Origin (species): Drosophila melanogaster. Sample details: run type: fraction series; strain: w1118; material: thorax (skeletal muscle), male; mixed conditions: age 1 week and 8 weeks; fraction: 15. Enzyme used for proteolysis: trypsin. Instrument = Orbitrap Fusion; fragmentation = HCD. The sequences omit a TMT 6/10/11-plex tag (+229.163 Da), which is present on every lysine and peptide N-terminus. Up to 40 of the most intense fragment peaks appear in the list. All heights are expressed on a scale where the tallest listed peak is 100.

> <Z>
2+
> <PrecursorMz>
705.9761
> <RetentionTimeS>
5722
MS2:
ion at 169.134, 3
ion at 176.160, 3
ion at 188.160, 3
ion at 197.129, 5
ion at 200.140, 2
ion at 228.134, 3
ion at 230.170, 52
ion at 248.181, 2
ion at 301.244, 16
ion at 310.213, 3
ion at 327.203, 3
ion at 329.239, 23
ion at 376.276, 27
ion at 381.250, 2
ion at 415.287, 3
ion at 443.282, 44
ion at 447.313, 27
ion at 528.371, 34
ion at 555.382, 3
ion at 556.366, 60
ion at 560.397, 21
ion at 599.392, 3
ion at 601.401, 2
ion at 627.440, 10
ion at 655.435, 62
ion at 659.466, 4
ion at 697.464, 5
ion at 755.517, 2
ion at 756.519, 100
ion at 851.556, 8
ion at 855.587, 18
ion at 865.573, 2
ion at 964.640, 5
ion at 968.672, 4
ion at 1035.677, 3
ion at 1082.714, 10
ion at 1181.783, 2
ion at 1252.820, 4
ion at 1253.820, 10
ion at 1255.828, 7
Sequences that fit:
1. VNIVPVIAK | uncertain, 50%
2. VNLVPVIAK | uncertain, 50%
Leucine and isoleucine cannot be told apart here.
Peaks accounted for, assuming the first: 169.134 [internal-VP-28]; 197.129 [internal-VP]; 200.140 [internal-NI-28]; 228.134 [internal-NI]; 230.170 [whole tag]; 301.244 [a(1)]; 310.213 [internal-IVP]; 327.203 [internal-NIV]; 329.239 [b(1)]; 376.276 [y(1)]; 381.250 [internal-PVIA]; 415.287 [a(2)]; 443.282 [b(2)]; 447.313 [y(2)]; 528.371 [a(3)]; 556.366 [b(3)]; 560.397 [y(3)]; 627.440 [a(4)]; 655.435 [b(4)]; 659.466 [y(4)]; 697.464 [prec-17^2+]; 756.519 [y(5)]; 851.556 [b(6)]; 855.587 [y(6)]; 964.640 [b(7)]; 968.672 [y(7)]; 1035.677 [b(8)]; 1082.714 [y(8)]